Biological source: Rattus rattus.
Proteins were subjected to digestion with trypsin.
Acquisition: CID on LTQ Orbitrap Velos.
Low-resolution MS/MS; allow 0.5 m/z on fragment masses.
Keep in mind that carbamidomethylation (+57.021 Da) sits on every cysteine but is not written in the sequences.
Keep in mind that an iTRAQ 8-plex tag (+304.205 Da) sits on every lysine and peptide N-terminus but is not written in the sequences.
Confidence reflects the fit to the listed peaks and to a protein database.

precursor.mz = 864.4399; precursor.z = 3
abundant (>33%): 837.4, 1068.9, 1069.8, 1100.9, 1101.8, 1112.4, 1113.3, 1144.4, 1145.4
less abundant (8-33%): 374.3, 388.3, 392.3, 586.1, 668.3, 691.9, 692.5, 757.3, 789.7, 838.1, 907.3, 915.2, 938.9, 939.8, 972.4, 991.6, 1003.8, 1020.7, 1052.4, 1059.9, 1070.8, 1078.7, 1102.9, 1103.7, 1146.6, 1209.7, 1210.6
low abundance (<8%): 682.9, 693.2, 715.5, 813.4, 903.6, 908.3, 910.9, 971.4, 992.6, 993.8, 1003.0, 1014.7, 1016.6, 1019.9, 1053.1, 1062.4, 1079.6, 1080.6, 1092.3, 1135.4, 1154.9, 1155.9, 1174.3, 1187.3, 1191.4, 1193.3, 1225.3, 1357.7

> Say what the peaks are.
388.3  y3
1080.6  y9
1209.7  y10
789.7  y13^2+
938.9  y16^2+
1003.8  y17^2+
1052.4  y18^2+
1100.9  y19^2+
392.3  b1
715.5  b4
1014.7  b7
586.1  b8^2+
691.9  b10^2+
915.2  b14^2+
682.9  b10-H2O^2+
1210.6  y10 iso1

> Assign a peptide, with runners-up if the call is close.
* SPPELGERPDEIGFIM(ox)DNVR, probability 99%